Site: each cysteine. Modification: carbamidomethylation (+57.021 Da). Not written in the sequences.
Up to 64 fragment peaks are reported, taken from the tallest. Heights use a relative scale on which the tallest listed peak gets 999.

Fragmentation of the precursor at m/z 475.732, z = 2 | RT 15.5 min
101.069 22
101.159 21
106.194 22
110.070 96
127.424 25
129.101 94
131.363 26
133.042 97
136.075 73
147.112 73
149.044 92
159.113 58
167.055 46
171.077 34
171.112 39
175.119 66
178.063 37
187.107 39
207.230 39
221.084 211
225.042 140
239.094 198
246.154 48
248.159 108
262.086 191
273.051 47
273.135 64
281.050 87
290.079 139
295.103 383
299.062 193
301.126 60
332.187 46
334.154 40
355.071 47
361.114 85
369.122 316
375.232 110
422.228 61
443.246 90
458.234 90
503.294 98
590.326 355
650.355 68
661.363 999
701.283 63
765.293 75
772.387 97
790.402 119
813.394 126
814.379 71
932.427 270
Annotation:
| m/z | ion |
|---|---|
| 110.070 | imm(H) |
| 129.101 | y_1-H2O |
| 136.075 | imm(Y) |
| 147.112 | y_1 |
| 248.159 | y_2 |
| 273.135 | a_2 |
| 301.126 | b_2 |
| 422.228 | y_4 |
| 813.394 | y_7 |
Rank 1: HYLDSSTK (90%)
Monoisotopic mass: 949.4505 Da
Matched intensity: 12%
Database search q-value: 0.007
Protein match: Cullin-4A (Cul4, Q5BI50)
Location: 337-344
Taxon: Drosophila melanogaster
Neutral mass: 949.449 Da

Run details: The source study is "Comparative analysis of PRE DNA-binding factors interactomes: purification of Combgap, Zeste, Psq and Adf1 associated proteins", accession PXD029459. The sample derives from Drosophila melanogaster. Sample details: strain: S2 cells; material: nuclear extract; extract: immunoprecipitation eluate. Digestion was done with trypsin. Spectrometer: Orbitrap Fusion Lumos.